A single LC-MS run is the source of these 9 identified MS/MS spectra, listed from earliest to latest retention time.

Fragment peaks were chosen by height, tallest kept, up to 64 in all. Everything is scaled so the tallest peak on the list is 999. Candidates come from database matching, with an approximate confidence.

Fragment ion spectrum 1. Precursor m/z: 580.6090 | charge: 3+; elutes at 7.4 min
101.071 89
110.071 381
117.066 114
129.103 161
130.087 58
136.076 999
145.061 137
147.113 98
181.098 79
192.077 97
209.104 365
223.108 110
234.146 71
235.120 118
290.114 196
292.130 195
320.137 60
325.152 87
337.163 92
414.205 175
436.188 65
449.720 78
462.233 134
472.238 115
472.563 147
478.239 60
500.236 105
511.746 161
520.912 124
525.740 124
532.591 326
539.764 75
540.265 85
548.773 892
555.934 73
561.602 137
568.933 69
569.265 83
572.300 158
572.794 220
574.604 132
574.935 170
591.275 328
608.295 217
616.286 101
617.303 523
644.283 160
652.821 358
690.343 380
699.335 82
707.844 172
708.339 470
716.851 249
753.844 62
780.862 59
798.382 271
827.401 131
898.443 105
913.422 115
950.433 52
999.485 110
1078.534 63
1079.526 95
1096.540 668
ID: GSYQAHPTAHVENNSK (0.99)
PTMs: none
Calculated mass: 1738.8023 Da
Bonds covered: 14 of 15
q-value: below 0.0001
Species: Methanococcus maripaludis
Explained peaks:
147.113  y1
234.146  y2
462.233  y4
591.275  y5
690.343  y6
827.401  y7
414.205  y7^2+
898.443  y8
449.720  y8^2+
999.485  y9
1096.540  y10
548.773  y10^2+
617.303  y11^2+
652.821  y12^2+
716.851  y13^2+
478.239  y13^3+
798.382  y14^2+
532.591  y14^3+
561.602  y15^3+
145.061  b2
436.188  b4
644.283  b6
913.422  b9
525.740  b10^2+
753.844  b14^2+
129.103  y1-H2O
130.087  y1-NH3
223.108  y4-NH3^2+
337.163  y6-NH3^2+
1078.534  y10-H2O
1079.526  y10-NH3
539.764  y10-H2O^2+
540.265  y10-NH3^2+
608.295  y11-H2O^2+
707.844  y13-H2O^2+
708.339  y13-NH3^2+
290.114  b3-H2O
117.066  a2
616.286  a6
574.604  parent-H2O^3+
574.935  parent-NH3^3+
209.104  internal AH
235.120  internal HP
292.130  internal YQ
101.071  Imm-Q
110.071  Imm-H
136.076  Imm-Y

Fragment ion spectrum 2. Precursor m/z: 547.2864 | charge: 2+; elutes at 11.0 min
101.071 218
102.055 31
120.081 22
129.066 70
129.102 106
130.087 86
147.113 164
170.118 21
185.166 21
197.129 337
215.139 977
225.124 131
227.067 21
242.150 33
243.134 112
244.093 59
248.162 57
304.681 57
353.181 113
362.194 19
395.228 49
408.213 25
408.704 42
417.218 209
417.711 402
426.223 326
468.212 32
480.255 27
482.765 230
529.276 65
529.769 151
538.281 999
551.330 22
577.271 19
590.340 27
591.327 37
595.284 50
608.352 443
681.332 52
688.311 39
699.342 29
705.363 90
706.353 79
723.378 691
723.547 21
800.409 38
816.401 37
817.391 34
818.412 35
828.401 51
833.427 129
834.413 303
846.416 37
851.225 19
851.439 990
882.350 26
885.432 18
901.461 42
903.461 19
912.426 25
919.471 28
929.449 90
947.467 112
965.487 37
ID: EIQDGRFTK (0.99)
PTMs: none
Calculated mass: 1092.5564 Da
Bonds covered: 8 of 8
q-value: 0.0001
Species: Methanococcus maripaludis
Explained peaks:
147.113  y1
248.162  y2
395.228  y3
551.330  y4
608.352  y5
304.681  y5^2+
723.378  y6
362.194  y6^2+
851.439  y7
426.223  y7^2+
482.765  y8^2+
243.134  b2
699.342  b6
846.416  b7
947.467  b8
129.102  y1-H2O
130.087  y1-NH3
590.340  y5-H2O
591.327  y5-NH3
705.363  y6-H2O
706.353  y6-NH3
833.427  y7-H2O
834.413  y7-NH3
417.218  y7-H2O^2+
417.711  y7-NH3^2+
225.124  b2-H2O
353.181  b3-H2O
468.212  b4-H2O
681.332  b6-H2O
828.401  b7-H2O
929.449  b8-H2O
102.055  a1
215.139  a2
818.412  a7
919.471  a8
538.281  parent-H2O^2+
242.150  internal IQ
244.093  internal QD
101.071  Imm-Q
120.081  Imm-F

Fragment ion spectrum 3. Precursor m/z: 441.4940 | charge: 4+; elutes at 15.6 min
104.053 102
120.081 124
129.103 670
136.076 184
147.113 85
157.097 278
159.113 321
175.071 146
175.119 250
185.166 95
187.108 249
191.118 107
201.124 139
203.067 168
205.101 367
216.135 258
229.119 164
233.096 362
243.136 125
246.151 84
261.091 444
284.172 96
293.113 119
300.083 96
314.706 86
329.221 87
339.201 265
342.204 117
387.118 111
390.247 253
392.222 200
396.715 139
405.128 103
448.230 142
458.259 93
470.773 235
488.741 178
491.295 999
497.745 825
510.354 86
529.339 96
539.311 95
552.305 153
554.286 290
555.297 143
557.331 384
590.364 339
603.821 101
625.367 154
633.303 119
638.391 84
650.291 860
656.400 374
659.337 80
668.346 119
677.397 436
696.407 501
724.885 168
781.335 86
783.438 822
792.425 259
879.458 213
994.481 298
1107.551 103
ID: VSKIEVIDSDSVTSKR (0.99)
PTMs: none
Calculated mass: 1761.9472 Da
Bonds covered: 14 of 15
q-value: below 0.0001
Species: Methanococcus maripaludis
Explained peaks:
175.119  y1
390.247  y3
491.295  y4
246.151  y4^2+
590.364  y5
677.397  y6
339.201  y6^2+
792.425  y7
396.715  y7^2+
879.458  y8
994.481  y9
497.745  y9^2+
554.286  y10^2+
603.821  y11^2+
668.346  y12^2+
724.885  y13^2+
555.297  y15^3+
187.108  b2
557.331  b5
656.400  b6
488.741  y9-H2O^2+
659.337  y12-H2O^2+
638.391  b6-H2O
159.113  a2
529.339  a5
175.071  internal DS-CO
201.124  internal VT
203.067  internal DS
216.135  internal SK
229.119  internal EV
243.136  internal IE
329.221  internal SKI
342.204  internal IEV
405.128  internal DSDS
458.259  internal SKIE

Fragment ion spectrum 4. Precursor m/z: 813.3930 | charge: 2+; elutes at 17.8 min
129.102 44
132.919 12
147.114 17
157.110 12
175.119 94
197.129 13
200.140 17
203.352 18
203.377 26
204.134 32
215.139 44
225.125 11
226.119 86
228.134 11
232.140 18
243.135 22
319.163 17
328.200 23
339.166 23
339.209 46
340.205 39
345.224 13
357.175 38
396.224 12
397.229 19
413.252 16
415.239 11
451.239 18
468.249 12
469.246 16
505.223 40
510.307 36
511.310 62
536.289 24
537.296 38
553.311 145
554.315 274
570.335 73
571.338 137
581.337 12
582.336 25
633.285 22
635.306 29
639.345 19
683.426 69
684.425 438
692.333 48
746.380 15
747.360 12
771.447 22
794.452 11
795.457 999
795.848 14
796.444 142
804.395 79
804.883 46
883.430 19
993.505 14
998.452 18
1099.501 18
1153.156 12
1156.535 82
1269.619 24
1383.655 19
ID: EINLGTDHIQGEDGK (0.99)
PTMs: none
Calculated mass: 1624.7693 Da
Bonds covered: 12 of 14
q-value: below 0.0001
Species: Methanococcus maripaludis
Explained peaks:
147.114  y1
204.134  y2
319.163  y3
505.223  y5
633.285  y6
746.380  y7
883.430  y8
998.452  y9
1099.501  y10
1156.535  y11
1269.619  y12
635.306  y12^2+
1383.655  y13
692.333  y13^2+
243.135  b2
357.175  b3
993.505  b9
129.102  y1-H2O
225.125  b2-H2O
339.166  b3-H2O
215.139  a2
804.395  parent-H2O^2+
804.883  parent-NH3^2+

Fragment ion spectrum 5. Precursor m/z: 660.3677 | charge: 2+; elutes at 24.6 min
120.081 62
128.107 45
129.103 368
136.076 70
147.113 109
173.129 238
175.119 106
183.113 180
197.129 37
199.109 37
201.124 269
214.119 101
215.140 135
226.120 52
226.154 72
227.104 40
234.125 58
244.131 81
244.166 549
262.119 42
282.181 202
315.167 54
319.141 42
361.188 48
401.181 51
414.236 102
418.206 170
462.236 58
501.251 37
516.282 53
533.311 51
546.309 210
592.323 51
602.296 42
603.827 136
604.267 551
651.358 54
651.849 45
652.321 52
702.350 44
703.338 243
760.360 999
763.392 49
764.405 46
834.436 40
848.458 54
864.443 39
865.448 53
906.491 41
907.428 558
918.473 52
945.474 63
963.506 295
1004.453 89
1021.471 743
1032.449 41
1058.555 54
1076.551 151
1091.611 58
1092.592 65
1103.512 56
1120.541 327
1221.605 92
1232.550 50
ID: IDKGTDVFSIPK (0.99)
PTMs: none
Calculated mass: 1318.7133 Da
Bonds covered: 6 of 11
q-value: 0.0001
Species: Methanococcus maripaludis
Explained peaks:
147.113  y1
244.166  y2
906.491  y8
963.506  y9
1091.611  y10
546.309  y10^2+
603.827  y11^2+
414.236  b4
1076.551  b10
129.103  y1-H2O
226.154  y2-H2O
945.474  b9-H2O
1058.555  b10-H2O
201.124  a2
651.358  parent-H2O^2+
651.849  parent-NH3^2+
120.081  Imm-F
Apparently also in the isolation window: VTVNFGVGEAGDR, charge 2, m/z 660.83; its peaks: y1 175.119, y4 418.206, y6 604.267, y7 703.338, y8 760.360, y9 907.428, y10 1021.471, y11 1120.541

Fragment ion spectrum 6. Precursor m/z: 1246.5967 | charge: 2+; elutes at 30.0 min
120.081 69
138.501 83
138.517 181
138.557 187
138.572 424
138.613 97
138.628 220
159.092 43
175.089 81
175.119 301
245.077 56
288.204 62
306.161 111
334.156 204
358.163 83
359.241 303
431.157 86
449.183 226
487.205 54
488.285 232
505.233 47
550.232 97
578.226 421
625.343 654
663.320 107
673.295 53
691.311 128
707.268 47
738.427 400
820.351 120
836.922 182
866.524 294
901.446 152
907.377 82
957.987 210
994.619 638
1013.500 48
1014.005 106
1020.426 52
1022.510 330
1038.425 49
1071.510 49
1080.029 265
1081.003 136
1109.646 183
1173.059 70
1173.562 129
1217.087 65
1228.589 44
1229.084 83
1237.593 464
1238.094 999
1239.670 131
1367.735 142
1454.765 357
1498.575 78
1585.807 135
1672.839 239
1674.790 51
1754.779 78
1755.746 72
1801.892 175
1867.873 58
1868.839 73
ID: FWDEIESMSEEDKKIHEAIR (0.99)
PTMs: none
Calculated mass: 2491.1689 Da
Bonds covered: 18 of 19
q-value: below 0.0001
Species: Methanococcus maripaludis
Explained peaks:
175.119  y1
288.204  y2
359.241  y3
488.285  y4
625.343  y5
738.427  y6
866.524  y7
994.619  y8
1109.646  y9
1367.735  y11
1454.765  y12
1585.807  y13
1672.839  y14
836.922  y14^2+
1801.892  y15
901.446  y15^2+
957.987  y16^2+
1022.510  y17^2+
1080.029  y18^2+
1173.059  y19^2+
334.156  b2
449.183  b3
578.226  b4
691.311  b5
820.351  b6
1038.425  b8
1498.575  b12
1754.779  b14
1013.500  y17-H2O^2+
1071.510  y18-NH3^2+
673.295  b5-H2O
1020.426  b8-H2O
306.161  a2
550.232  a4
663.320  a5
1237.593  parent-H2O^2+
1238.094  parent-NH3^2+
245.077  internal DE
358.163  internal DEI
431.157  internal WDE
487.205  internal DEIE
120.081  Imm-F
159.092  Imm-W
1014.005  y17-H2O^2+ 13C
1173.562  y19^2+ 13C

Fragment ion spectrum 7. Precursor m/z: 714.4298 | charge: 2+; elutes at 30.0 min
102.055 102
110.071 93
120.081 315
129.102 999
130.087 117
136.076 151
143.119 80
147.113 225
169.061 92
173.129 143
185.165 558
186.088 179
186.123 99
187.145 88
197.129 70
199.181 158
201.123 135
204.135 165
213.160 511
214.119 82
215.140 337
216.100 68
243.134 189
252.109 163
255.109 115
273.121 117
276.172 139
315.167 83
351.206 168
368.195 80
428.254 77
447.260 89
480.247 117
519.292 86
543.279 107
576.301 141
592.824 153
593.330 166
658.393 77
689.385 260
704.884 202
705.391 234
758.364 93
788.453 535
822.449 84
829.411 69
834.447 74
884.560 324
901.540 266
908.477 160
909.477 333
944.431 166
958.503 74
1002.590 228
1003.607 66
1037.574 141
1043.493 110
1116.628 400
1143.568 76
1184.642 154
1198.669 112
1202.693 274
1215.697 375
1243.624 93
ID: IVVNTIVLENSVK (0.99)
PTMs: none
Calculated mass: 1426.8395 Da
Bonds covered: 9 of 12
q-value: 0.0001
Species: Methanococcus maripaludis
Explained peaks:
147.113  y1
447.260  y4
576.301  y5
689.385  y6
788.453  y7
901.540  y8
1002.590  y9
1116.628  y10
1215.697  y11
213.160  b2
129.102  y1-H2O
130.087  y1-NH3
1198.669  y11-NH3
185.165  a2
315.167  internal VNT
428.254  internal VNTI
102.055  Imm-E

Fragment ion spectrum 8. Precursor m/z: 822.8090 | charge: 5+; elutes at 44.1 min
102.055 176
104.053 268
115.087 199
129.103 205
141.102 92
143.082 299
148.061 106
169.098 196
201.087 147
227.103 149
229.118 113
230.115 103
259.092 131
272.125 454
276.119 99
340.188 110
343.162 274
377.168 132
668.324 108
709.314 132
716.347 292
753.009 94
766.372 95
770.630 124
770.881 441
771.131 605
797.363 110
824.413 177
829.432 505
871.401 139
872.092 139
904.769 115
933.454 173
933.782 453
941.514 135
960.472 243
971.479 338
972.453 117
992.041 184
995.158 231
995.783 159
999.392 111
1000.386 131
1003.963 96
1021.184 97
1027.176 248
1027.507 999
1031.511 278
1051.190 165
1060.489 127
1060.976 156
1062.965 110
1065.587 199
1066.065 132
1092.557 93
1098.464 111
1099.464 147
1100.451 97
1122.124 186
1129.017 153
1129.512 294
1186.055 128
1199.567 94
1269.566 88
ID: KDELTEIMAPALSVELIHNYTLVHDDIMDNDDQRR (0.90)
PTMs: none
Calculated mass: 4108.9834 Da
Bonds covered: 9 of 34
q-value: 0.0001
Species: Methanococcus maripaludis
Explained peaks:
871.401  y14^2+
1060.489  y17^2+
1129.017  y18^2+
753.009  y18^3+
933.454  y23^3+
1027.176  y26^3+
716.347  b6
829.432  b7
960.472  b8
1031.511  b9
1021.184  b27^3+
227.103  b2-NH3
102.055  Imm-E
104.053  Imm-M
933.782  y23^3+ 13C
1129.512  y18^2+ 13C

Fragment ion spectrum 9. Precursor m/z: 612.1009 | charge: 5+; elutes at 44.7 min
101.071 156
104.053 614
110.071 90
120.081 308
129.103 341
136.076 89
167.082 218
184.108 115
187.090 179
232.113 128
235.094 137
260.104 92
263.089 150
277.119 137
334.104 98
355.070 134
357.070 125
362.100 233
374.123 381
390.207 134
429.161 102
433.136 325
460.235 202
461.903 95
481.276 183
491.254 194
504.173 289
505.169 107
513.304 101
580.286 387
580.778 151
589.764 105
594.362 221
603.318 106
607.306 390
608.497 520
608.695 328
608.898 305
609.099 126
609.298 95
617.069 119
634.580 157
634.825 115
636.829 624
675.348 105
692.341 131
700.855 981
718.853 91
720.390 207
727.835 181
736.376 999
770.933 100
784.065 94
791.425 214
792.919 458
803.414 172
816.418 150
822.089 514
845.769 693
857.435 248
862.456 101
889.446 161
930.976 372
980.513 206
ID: QMMMAGGFDKVFEIAQIFRAEEHNTR (0.99)
PTMs: none
Calculated mass: 3055.4467 Da
Bonds covered: 14 of 25
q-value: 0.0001
Species: Methanococcus maripaludis
Explained peaks:
390.207  y3
580.286  y9^2+
636.829  y10^2+
700.855  y11^2+
736.376  y12^2+
491.254  y12^3+
792.919  y13^2+
857.435  y14^2+
930.976  y15^2+
980.513  y16^2+
784.065  y19^3+
822.089  y21^3+
845.769  y22^3+
889.446  y23^3+
260.104  b2
692.341  y11-NH3^2+
374.123  b3-NH3
504.173  b4-H2O
505.169  b4-NH3
589.764  b11-H2O^2+
101.071  a1
232.113  a2
608.497  parent-H2O^5+
608.695  parent-NH3^5+
235.094  internal MM-CO
263.089  internal MM
277.119  internal FE
104.053  Imm-M
110.071  Imm-H
120.081  Imm-F
608.898  parent-NH3^5+ 13C
609.099  parent-NH3^5+ 13C2
609.298  parent-NH3^5+ 13C3

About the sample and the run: Species in the dataset: Nitratidesulfovibrio vulgaris str. Hildenborough and Methanococcus maripaludis S2. Conditions of this sample: treatment: monoculture; material: whole cells; medium: CCMA medium, anaerobic, 37 °C; time: stationary phase. The protease used was trypsin. Instrument used: Orbitrap Exploris 480. Fragmentation used: HCD.